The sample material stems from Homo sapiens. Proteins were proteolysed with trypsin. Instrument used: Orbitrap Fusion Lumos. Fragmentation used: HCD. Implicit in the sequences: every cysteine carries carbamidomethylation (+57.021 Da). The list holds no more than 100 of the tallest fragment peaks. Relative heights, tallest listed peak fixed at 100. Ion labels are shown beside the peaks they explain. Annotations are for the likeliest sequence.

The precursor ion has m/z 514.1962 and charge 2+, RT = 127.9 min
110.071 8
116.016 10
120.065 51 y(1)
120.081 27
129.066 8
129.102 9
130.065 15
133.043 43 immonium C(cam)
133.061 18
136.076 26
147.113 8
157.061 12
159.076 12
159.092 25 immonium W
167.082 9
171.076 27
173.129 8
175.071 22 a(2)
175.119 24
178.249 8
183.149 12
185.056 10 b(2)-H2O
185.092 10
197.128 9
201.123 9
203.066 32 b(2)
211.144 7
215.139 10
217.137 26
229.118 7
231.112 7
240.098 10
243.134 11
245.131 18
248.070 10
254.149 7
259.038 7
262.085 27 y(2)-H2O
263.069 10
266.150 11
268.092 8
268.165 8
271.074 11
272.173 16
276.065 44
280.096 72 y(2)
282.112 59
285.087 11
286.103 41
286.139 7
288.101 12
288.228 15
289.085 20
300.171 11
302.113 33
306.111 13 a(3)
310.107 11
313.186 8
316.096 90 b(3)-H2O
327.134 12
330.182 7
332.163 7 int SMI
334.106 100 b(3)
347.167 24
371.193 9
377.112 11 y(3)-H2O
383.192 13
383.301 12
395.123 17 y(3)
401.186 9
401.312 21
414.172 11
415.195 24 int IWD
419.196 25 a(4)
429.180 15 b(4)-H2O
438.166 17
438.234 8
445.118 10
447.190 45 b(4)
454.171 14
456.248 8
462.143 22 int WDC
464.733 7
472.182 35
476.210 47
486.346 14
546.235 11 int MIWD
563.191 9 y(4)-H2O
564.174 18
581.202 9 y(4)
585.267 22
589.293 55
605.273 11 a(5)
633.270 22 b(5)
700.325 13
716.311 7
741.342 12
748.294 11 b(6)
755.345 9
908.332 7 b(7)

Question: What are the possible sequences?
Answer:
#1 DSMIWDCT (prob. 0.99)

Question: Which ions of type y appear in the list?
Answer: y1, y2, y3 and y4.